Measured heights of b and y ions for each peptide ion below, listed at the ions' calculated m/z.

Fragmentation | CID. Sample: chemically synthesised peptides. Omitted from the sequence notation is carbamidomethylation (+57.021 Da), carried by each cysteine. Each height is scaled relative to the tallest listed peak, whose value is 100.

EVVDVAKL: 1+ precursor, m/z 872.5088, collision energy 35
260.197	6 [y2]
328.187	10 [b3]
331.234	24 [y3]
430.302	41 [y4]
443.214	72 [b4]
542.282	64 [b5]
545.329	28 [y5]
613.319	100 [b6]
644.398	20 [y6]
741.414	20 [b7]
743.466	12 [y7]

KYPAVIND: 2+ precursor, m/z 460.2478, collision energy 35
134.045	2 [y1]
230.631	11 [b4²⁺]
248.088	40 [y2]
292.166	18 [b2]
336.708	11 [b6²⁺]
361.172	67 [y3]
389.218	3 [b3]
393.729	21 [b7²⁺]
531.277	4 [y5]
559.324	100 [b5]
628.330	24 [y6]
672.408	65 [b6]
786.451	17 [b7]

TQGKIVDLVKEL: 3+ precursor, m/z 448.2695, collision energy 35
195.123	6 [y3²⁺]
230.114	19 [b2]
244.658	3 [y4²⁺]
261.145	2 [y2]
301.200	7 [y5²⁺]
314.195	8 [b6²⁺]
358.713	1 [y6²⁺]
371.708	9 [b7²⁺]
389.239	12 [y3]
408.247	12 [y7²⁺]
415.230	5 [b4]
428.250	17 [b8²⁺]
477.785	2 [b9²⁺]
488.308	21 [y4]
528.314	6 [b5]
528.837	3 [y9²⁺]
541.832	2 [b10²⁺]
557.348	100 [y10²⁺]
601.392	12 [y5]
606.353	10 [b11²⁺]
621.377	12 [y11²⁺]
627.382	5 [b6]
716.419	15 [y6]
742.409	4 [b7]
815.487	2 [y7]
855.493	2 [b8]
928.571	2 [y8]
954.562	1 [b9]

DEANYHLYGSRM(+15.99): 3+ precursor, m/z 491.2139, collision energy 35
245.077	23 [b2]
316.114	3 [b3]
422.185	1 [b7²⁺]
430.157	3 [b4]
440.211	8 [y7²⁺]
466.208	8 [y4]
503.717	1 [b8²⁺]
521.742	16 [y8²⁺]
575.744	1 [b10²⁺]
578.764	23 [y9²⁺]
593.220	3 [b5]
614.282	100 [y10²⁺]
629.271	4 [y5]
653.794	2 [b11²⁺]
678.804	2 [y11²⁺]

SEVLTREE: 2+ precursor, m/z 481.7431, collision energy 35
148.060	5 [y1]
217.082	77 [b2]
277.103	17 [y2]
316.150	66 [b3]
324.172	1 [y5²⁺]
343.695	2 [b6²⁺]
373.706	19 [y6²⁺]
408.217	9 [b7²⁺]
429.234	37 [b4]
433.204	29 [y3]
438.227	6 [y7²⁺]
530.282	11 [b5]
534.252	81 [y4]
647.336	100 [y5]
686.383	40 [b6]
746.404	96 [y6]
815.426	19 [b7]